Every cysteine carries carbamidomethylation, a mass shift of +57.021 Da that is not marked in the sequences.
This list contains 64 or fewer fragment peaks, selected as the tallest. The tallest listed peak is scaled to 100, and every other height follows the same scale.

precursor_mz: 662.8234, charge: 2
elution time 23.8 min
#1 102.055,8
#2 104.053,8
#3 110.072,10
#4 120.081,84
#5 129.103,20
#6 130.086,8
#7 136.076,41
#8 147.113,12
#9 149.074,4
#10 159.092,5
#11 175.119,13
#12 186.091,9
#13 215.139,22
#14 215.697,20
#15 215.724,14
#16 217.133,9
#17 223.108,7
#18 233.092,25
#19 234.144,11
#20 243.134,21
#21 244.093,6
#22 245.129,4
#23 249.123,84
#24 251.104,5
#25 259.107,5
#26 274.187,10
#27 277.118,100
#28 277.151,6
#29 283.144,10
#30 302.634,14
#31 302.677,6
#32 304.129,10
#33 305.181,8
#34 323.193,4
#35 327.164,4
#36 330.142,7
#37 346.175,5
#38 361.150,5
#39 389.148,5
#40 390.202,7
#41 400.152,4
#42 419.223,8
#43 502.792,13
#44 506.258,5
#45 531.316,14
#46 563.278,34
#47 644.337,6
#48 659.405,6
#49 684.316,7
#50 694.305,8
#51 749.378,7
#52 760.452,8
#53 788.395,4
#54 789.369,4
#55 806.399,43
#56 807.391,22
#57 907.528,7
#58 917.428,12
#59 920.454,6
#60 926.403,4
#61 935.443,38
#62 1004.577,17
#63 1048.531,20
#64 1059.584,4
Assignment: FEIEGSVGSNASK - 99%
Precursor mass error: +1.2 ppm | Bonds covered: 10 of 12 | From protein: Sorting and assembly machinery component 50 (EmuJ_000320200, A0A068Y267) | Position in protein: 128-140 | Organism: Echinococcus multilocularis | Measured neutral mass: 1323.632 Da | Residues the ladder does not order: F1-E2, S6-V7
Fragment assignments:
#1 102.055,8 (Imm-E)
#2 104.053,8 (?)
#3 110.072,10 (?)
#4 120.081,84 (Imm-F)
#5 129.103,20 (y(1)-H2O)
#6 130.086,8 (y(1)-NH3)
#7 136.076,41 (?)
#8 147.113,12 (y(1))
#9 149.074,4 (?)
#10 159.092,5 (?)
#11 175.119,13 (?)
#12 186.091,9 (?)
#13 215.139,22 (internal EI-CO)
#14 215.697,20 (?)
#15 215.724,14 (?)
#16 217.133,9 (?)
#17 223.108,7 (?)
#18 233.092,25 (?)
#19 234.144,11 (y(2))
#20 243.134,21 (internal EI)
#21 244.093,6 (?)
#22 245.129,4 (?)
#23 249.123,84 (a(2))
#24 251.104,5 (?)
#25 259.107,5 (b(2)-H2O)
#26 274.187,10 (?)
#27 277.118,100 (b(2))
#28 277.151,6 (?)
#29 283.144,10 (?)
#30 302.634,14 (?)
#31 302.677,6 (?)
#32 304.129,10 (?)
#33 305.181,8 (y(3))
#34 323.193,4 (?)
#35 327.164,4 (?)
#36 330.142,7 (internal GSNA)
#37 346.175,5 (?)
#38 361.150,5 (?)
#39 389.148,5 (?)
#40 390.202,7 (b(3))
#41 400.152,4 (?)
#42 419.223,8 (y(4))
#43 502.792,13 (?)
#44 506.258,5 (y(5))
#45 531.316,14 (?)
#46 563.278,34 (y(6))
#47 644.337,6 (y(7)-H2O)
#48 659.405,6 (?)
#49 684.316,7 (?)
#50 694.305,8 (?)
#51 749.378,7 (y(8))
#52 760.452,8 (?)
#53 788.395,4 (y(9)-H2O)
#54 789.369,4 (y(9)-NH3)
#55 806.399,43 (y(9))
#56 807.391,22 (?)
#57 907.528,7 (?)
#58 917.428,12 (y(10)-H2O)
#59 920.454,6 (?)
#60 926.403,4 (?)
#61 935.443,38 (y(10))
#62 1004.577,17 (?)
#63 1048.531,20 (y(11))
#64 1059.584,4 (?)
Further peaks fit a co-eluting peptide: YSAPFTKPLSSK/2 at m/z 663.36, with b(2) 251.104, y(5) 531.316, y(6) 659.405, y(7) 760.452, y(8) 907.528, y(9) 1004.577

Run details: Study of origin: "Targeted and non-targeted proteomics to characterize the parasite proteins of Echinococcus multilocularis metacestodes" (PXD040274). Sample source (organism): Echinococcus multilocularis. Recorded for this sample: material: metacestode vesicle tissue; method: nanoLC C18, Q Exactive, data-dependent label-free. The protease used was trypsin. Acquired with HCD fragmentation.